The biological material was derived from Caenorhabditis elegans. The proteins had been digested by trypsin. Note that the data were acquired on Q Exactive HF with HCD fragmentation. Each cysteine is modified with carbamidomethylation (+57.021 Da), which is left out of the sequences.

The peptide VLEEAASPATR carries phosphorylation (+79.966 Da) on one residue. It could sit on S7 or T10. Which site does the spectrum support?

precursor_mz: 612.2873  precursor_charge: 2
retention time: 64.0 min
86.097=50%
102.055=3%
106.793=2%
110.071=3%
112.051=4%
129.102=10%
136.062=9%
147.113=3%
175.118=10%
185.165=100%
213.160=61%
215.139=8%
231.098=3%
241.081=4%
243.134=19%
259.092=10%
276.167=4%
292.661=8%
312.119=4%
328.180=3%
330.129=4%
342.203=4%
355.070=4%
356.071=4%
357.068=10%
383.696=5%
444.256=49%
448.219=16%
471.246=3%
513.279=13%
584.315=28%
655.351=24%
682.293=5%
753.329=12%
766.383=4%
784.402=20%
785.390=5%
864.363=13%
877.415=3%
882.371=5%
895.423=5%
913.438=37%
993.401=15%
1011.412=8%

site: S7 | peptide: VLEEAAS[Phospho]PATR. ion(s): y2 at 276.167 and y4 at 444.256 | fits: S7 | does not fit: T10.

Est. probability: 99%
Fragment assignments:
mz,ion
86.10,L/I immonium
102.06,E immonium
175.12,y1
185.17,a2
213.16,b2
215.14,int LE-28
231.10,int EE-28
241.08,int EE-18
243.13,int LE
259.09,int EE
276.17,y2
292.66,y6-98^2+
312.12,int EEA-18
328.18,y7-98^2+
330.13,int EEA
342.20,b3
444.26,y4
471.25,b4
513.28,y5-98
584.32,y6-98
655.35,y7-98
682.29,y6
753.33,y7
784.40,y8-98
864.36,y8-18
882.37,y8
913.44,y9-98
993.40,y9-18
1011.41,y9